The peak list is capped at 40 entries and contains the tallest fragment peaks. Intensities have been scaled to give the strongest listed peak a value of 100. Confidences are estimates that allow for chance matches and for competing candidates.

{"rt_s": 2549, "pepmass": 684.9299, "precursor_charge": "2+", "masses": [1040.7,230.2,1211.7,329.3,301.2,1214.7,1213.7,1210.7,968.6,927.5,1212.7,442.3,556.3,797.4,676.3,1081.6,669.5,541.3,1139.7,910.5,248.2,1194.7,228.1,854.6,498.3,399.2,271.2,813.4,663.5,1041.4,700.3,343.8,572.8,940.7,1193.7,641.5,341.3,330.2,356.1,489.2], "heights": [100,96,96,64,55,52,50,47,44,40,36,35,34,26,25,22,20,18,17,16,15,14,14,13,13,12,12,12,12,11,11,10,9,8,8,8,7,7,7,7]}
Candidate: (tmt)-VLNLQGNLIR [very high, 99%]
Mods: a TMT 6/10/11-plex tag on the N-terminus
Monoisotopic mass: 1367.8452 Da
Matched intensity: 49%
Protein's organism: Mus musculus
Precursor neutral mass: 1367.845 Da
Explained peaks:
- y2-NH3, 271.2
- a1, 301.2
- b1, 329.3
- b2, 442.3
- y4-NH3, 498.3
- b3, 556.3
- a4, 641.5
- b4, 669.5
- y6, 700.3
- b5, 797.4
- y7, 813.4
- b6, 854.6
- y8-NH3, 910.5
- y8, 927.5
- b7, 968.6
- y9, 1040.7
- b8, 1081.6
- b9, 1194.7

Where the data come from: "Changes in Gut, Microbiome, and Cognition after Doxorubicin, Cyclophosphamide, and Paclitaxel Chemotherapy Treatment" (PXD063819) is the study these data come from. Derived from Mus musculus. Digestion was done with trypsin. The mass spectrometer used for acquisition was Orbitrap Eclipse. Expect fragment mass errors of up to 0.5 m/z.